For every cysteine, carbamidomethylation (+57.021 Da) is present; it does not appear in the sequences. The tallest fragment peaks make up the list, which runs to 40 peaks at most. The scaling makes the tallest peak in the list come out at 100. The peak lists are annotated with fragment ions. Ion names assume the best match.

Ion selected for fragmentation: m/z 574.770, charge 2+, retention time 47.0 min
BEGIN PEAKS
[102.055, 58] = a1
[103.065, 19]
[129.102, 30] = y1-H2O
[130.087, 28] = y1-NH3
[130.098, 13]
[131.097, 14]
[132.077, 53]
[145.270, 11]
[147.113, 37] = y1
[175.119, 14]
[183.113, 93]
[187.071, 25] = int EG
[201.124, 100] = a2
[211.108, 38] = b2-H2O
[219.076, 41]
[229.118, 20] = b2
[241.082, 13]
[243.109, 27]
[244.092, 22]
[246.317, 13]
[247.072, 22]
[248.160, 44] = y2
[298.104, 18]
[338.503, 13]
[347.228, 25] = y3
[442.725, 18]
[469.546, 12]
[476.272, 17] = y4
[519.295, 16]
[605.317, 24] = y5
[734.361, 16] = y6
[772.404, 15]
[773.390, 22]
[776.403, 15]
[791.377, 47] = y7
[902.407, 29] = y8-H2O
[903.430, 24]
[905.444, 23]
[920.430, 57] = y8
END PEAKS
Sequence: EVEGEEEVTK
Match confidence: near certain
Modified residues: none
Elemental formula: C47H77N11O22
Theoretical neutral mass: 1147.5245 Da
Intensity explained: 53%
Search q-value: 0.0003
Protein: S1 motif domain-containing protein (LOC112280420, A0A2K1KWW6)
Protein positions: 165-174
Taxon: Physcomitrium patens

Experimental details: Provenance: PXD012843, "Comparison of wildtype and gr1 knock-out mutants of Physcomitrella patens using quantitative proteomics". The origin of the sample is Physcomitrium patens. Experimental condition: material: protonema; treatment: high light; time: 1 h; mixed genotypes: wild type background (plastid roGFP2 sensor line) and gr1 knockout. Proteins were digested with trypsin. Instrument used: Q Exactive. Fragmentation used: HCD.